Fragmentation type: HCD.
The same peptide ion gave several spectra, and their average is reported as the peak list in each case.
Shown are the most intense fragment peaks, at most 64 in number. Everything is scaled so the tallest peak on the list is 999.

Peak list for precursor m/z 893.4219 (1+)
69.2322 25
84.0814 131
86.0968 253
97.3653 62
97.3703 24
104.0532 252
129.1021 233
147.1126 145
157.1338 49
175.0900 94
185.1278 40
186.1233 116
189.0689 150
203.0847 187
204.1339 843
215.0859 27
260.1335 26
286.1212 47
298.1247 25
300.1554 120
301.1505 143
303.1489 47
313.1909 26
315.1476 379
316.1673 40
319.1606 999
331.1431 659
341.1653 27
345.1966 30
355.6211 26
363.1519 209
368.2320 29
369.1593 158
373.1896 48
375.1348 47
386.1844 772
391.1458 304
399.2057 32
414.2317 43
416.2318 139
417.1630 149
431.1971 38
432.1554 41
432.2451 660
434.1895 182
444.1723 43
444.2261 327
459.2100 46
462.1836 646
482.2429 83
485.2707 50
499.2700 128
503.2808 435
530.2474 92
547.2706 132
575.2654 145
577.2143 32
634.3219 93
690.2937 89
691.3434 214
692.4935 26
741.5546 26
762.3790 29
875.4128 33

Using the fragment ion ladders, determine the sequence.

A neutral mass of 892.415 Da follows from the precursor at m/z 893.4219 with charge 1+.

Take water plus a proton (19.018) as the start and read the y series from the C-terminus:
y1 147.1126: +128.0948 = K
y2 204.1339: +57.0213 = G
y3 319.1606: +115.0267 = D
y4 432.2451: +113.0845 = L/I
y5 503.2808: +71.0357 = A
y6 634.3219: +131.0411 = M
y7 691.3434: +57.0215 = G
y8 762.3790: +71.0356 = A
What remains between the final y ion and the whole peptide (MH+)? 131.04 = M

Reading from the N-terminal end, the b series starts at a proton (1.007):
b2 203.0847: +202.0774 = tentatively A + M, or C + V, or D + S, or T + T, order unknown
b4 391.1458: +188.0611 = tentatively G + M, or S + T, order unknown
b5 462.1836: +71.0378 = A
b6 575.2654: +113.0818 = L/I
b7 690.2937: +115.0283 = D
Final b -> MH+ less water: 185.12 = tentatively G + K, order unknown

The peptide matched here is MAGMAIDGK; its mass is calculated as 892.415 Da. The steps do not tell L from I, so the letters chosen there are not shown by the ladders.

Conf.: almost certain
What each peak is:
mz,ion
319.1606,y3+
204.1339,y2+
432.2451,y4+
331.1431,int(AGMA)
462.1836,b5+
503.2808,y5+
391.1458,b4+
86.0968,L/I immonium
104.0532,M immonium
129.1021,y1-H2O+
691.3434,y7+
363.1519,a4+
203.0847,b2+
434.1895,a5+
189.0689,int(GM)
575.2654,b6+
147.1126,y1+
301.1505,y3-H2O+
547.2706,a6+
84.0814,K-NH3 immonium
300.1554,int(AID)
186.1233,y2-H2O+
175.0900,a2+
634.3219,y6+
690.2937,b7+
485.2707,y5-H2O+
157.1338,int(AI-CO)
373.1896,int(GMAI)
414.2317,y4-H2O+
444.1723,b5-H2O+
316.1673,int(MAI)
185.1278,int(AI)
431.1971,int(MAID)
875.4128,p-H2O+
762.3790,y8+